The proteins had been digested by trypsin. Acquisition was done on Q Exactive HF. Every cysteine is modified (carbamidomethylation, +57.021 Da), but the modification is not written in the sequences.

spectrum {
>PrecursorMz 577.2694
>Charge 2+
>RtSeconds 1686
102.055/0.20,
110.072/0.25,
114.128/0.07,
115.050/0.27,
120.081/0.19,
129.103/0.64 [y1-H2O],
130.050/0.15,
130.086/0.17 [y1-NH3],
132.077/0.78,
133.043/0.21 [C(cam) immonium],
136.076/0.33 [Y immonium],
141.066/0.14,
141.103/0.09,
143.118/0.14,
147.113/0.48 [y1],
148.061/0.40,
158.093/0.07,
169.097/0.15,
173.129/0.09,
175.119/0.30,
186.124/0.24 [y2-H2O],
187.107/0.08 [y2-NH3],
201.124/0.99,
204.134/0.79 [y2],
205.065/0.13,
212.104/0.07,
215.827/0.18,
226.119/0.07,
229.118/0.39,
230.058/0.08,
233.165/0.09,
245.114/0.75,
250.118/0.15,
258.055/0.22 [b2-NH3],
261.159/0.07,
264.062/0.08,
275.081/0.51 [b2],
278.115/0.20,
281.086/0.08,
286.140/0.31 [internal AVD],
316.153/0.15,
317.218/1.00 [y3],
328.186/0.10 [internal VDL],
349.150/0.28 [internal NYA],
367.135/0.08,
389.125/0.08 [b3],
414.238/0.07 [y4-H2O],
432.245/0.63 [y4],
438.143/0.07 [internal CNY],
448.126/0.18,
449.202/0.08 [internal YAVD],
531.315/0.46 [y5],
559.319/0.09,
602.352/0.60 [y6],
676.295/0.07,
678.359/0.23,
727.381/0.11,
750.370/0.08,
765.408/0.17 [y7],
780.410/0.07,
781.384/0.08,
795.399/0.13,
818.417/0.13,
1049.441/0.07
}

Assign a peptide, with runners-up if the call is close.
NCNYAVDLGK (confidence 0.99)

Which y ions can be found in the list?
y1, y2, y3, y4, y5, y6 and y7.

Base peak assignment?
At m/z 317.218 the ion is y3, which denotes the last 3 residues (LGK), charge 1+.